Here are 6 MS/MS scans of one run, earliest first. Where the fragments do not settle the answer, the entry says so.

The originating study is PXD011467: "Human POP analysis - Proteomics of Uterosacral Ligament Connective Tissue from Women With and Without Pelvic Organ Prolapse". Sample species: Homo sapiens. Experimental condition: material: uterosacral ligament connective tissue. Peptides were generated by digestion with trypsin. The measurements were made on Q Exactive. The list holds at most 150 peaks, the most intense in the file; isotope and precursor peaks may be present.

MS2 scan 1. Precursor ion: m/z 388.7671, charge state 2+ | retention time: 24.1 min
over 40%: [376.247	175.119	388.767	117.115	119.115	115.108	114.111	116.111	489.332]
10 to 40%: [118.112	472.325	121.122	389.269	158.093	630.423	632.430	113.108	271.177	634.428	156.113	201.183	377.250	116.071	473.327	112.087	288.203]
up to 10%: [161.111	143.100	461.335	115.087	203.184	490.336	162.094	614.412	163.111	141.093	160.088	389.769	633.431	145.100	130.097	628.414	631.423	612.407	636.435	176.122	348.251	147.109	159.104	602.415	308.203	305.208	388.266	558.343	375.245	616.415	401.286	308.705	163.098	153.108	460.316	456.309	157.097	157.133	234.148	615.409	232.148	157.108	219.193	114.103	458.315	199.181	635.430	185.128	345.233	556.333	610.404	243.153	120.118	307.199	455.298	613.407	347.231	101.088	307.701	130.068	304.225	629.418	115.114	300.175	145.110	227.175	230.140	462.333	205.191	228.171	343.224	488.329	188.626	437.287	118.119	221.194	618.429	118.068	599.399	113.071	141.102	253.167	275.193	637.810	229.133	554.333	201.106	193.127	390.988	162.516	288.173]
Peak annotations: -
What it could be: unassigned

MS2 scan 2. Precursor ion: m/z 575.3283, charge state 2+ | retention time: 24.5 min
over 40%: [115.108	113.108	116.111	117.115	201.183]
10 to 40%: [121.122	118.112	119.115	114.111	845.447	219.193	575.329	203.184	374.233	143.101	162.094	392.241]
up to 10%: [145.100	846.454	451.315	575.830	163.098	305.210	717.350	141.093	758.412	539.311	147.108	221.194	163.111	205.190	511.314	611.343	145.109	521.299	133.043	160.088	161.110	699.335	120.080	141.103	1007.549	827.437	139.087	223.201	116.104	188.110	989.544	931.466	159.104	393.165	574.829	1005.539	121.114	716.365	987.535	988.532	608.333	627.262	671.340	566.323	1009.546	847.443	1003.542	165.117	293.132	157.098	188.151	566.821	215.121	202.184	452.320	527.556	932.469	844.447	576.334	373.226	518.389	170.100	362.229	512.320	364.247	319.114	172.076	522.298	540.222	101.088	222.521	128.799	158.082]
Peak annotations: -
What it could be: no reliable match

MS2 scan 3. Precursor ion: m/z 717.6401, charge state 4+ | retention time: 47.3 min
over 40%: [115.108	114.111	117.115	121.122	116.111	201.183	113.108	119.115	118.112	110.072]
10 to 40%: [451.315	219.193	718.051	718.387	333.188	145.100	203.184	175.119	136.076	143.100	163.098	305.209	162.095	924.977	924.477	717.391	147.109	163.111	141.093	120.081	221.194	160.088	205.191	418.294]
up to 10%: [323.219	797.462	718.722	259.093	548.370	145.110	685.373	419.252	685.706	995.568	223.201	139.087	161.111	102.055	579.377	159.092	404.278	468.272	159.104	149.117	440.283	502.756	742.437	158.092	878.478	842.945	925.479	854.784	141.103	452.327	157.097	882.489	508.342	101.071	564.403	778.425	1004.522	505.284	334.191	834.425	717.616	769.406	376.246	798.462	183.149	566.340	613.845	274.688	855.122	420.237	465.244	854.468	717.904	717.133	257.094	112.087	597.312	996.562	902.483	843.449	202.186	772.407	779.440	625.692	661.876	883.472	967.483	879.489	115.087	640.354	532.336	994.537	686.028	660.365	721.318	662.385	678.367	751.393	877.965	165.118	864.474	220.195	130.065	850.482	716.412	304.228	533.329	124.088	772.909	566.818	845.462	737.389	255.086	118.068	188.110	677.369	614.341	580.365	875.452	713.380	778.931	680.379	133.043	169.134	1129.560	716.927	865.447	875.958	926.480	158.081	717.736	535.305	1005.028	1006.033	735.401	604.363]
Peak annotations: -
What it could be: not identified

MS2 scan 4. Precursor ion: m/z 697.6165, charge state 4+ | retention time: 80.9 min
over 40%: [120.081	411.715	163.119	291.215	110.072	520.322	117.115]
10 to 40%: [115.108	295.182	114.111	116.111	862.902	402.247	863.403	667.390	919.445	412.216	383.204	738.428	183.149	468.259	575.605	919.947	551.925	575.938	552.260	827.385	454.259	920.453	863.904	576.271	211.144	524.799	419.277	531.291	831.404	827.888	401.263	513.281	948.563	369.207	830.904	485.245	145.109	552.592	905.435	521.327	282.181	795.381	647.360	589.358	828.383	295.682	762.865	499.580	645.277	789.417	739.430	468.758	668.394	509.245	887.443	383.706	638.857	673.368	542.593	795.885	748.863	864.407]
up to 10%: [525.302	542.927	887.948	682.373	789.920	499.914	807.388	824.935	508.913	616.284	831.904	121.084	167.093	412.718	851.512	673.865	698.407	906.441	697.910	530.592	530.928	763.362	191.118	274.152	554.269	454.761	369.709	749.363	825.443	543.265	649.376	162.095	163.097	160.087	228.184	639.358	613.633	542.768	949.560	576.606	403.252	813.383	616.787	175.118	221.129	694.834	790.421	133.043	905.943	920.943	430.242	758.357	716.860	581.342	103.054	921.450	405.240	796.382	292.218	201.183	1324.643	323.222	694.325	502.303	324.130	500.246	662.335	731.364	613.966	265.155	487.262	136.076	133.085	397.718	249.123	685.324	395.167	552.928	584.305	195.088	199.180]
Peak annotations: -
What it could be: not identified

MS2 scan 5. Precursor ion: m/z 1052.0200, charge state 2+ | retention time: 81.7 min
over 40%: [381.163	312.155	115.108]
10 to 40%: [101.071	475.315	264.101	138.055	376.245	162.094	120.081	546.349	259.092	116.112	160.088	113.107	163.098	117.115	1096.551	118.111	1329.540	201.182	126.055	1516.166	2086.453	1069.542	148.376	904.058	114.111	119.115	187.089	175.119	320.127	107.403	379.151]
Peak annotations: -
What it could be: no reliable match

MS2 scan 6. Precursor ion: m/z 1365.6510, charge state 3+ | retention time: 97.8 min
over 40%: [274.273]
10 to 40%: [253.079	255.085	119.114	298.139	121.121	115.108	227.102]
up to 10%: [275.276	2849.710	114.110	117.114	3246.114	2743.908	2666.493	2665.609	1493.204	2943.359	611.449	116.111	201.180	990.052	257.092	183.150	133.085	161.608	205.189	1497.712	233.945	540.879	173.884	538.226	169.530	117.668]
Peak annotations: -
What it could be: no peptide assigned